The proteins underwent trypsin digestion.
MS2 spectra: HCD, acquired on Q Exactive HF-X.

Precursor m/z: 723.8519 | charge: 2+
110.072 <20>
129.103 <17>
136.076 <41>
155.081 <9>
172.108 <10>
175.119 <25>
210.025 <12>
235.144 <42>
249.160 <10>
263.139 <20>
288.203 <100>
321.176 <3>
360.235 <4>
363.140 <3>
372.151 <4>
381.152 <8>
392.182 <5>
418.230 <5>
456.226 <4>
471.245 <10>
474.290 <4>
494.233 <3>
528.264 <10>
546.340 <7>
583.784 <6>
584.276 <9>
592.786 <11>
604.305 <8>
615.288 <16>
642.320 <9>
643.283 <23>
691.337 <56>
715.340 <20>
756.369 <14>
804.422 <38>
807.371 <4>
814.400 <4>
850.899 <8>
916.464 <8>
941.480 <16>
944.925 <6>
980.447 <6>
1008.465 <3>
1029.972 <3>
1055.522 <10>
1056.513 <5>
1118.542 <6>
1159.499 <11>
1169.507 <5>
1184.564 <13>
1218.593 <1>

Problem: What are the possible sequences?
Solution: YVENHISSNDLR - 99%

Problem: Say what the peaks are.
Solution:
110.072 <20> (imm H)
129.103 <17> (?)
136.076 <41> (imm Y)
155.081 <9> (?)
172.108 <10> (?)
175.119 <25> (y1)
210.025 <12> (?)
235.144 <42> (a2)
249.160 <10> (?)
263.139 <20> (b2)
288.203 <100> (y2)
321.176 <3> (?)
360.235 <4> (?)
363.140 <3> (int(ENH-H2O))
372.151 <4> (?)
381.152 <8> (int(ENH))
392.182 <5> (b3)
418.230 <5> (?)
456.226 <4> (?)
471.245 <10> (y8++)
474.290 <4> (?)
494.233 <3> (int(ENHI))
528.264 <10> (y9++)
546.340 <7> (?)
583.784 <6> (y10-H2O++)
584.276 <9> (y10-NH3++)
592.786 <11> (y10++)
604.305 <8> (y5)
615.288 <16> (a5)
642.320 <9> (y11++)
643.283 <23> (b5)
691.337 <56> (y6)
715.340 <20> (prec-NH3++)
756.369 <14> (b6)
804.422 <38> (y7)
807.371 <4> (?)
814.400 <4> (?)
850.899 <8> (?)
916.464 <8> (?)
941.480 <16> (y8)
944.925 <6> (?)
980.447 <6> (?)
1008.465 <3> (?)
1029.972 <3> (?)
1055.522 <10> (y9)
1056.513 <5> (?)
1118.542 <6> (?)
1159.499 <11> (b10)
1169.507 <5> (?)
1184.564 <13> (y10)
1218.593 <1> (?)

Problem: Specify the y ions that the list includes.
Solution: y1, y2, y5, y6, y7, y8, y9, y10 and y11.

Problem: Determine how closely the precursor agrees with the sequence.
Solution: The m/z should be 723.8522 in theory, so the error is -0.5 ppm.

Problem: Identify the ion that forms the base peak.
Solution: m/z 288.203, ion y2, the last 2 residues (LR), charge 1+.

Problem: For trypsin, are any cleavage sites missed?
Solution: Zero.